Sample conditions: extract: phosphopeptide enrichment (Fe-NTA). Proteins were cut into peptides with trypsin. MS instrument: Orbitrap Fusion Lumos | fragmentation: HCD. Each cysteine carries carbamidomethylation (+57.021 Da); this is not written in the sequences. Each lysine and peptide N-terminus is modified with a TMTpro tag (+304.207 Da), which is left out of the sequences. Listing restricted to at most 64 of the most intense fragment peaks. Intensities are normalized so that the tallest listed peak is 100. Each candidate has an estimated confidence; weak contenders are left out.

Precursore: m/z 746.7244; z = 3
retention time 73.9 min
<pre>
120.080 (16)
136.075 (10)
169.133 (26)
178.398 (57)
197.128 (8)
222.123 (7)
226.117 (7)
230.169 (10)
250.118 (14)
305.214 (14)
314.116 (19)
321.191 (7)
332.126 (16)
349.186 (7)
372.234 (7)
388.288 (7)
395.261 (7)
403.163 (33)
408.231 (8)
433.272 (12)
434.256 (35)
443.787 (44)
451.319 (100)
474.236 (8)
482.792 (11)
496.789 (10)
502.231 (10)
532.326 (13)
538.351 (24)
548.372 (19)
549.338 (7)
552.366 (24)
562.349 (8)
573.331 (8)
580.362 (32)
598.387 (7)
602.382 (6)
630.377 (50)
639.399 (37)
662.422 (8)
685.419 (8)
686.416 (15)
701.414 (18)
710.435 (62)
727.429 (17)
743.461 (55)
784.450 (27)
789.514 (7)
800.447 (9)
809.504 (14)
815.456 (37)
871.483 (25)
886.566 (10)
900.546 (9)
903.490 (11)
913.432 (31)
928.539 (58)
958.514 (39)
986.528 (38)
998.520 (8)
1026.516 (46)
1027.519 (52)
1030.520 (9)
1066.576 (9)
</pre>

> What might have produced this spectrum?
EPVICT[Phospho]PVSSGFEK, probability 90%

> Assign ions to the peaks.
imm(F) = 120.080; whole tag = 305.214; b1 = 434.256; y1 = 451.319; y2-H2O = 562.349; y2 = 580.362; a3 = 602.382; b3 = 630.377; y3 = 727.429; b4 = 743.461; y4 = 784.450; y5 = 871.483; b5 = 903.490; y6 = 958.514; b6-H3PO4 = 986.528

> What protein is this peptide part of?
Gem-associated protein 5 (GEMIN5, Q8TEQ6), residues 802 to 815.

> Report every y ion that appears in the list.
y1, y2, y3, y4, y5 and y6.

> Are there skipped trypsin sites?
No.